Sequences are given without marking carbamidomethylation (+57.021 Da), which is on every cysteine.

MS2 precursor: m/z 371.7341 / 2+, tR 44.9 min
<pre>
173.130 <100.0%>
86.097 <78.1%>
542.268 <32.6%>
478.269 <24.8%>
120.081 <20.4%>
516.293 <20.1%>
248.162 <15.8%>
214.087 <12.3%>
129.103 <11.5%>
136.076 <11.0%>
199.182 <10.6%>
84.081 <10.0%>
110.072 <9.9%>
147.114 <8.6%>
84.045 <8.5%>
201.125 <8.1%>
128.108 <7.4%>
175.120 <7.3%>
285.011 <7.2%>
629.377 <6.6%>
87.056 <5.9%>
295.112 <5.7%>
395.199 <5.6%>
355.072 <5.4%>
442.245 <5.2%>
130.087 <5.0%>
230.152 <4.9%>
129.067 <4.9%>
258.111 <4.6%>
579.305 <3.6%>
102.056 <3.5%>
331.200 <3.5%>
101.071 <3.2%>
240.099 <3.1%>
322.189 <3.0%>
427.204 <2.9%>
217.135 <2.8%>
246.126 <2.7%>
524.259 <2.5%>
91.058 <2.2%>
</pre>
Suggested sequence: ILGVANR (probable) or ILLGGGGR (unlikely)
PTMs: none; Theoretical neutral mass: 741.4497 Da; Error: +5.3 ppm; Matched intensity: 27%; Backbone bonds with an ion: 3 of 6; Stretches of unproven order: G3-N6
Matched peaks for the first candidate:
- y1, 175.12
- y5, 516.29
- y6, 629.38
- y4-NH3, 442.25
- a2, 199.18
- imm. L/I, 86.10
- imm. N, 87.06

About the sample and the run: The sample analysed here came from Bombyx mori. Sample conditions: material: whole animal; time: egg, freshly laid (white); stage: egg. Digestion of the proteins employed trypsin. Spectra were recorded on Orbitrap Exploris 480 using HCD fragmentation.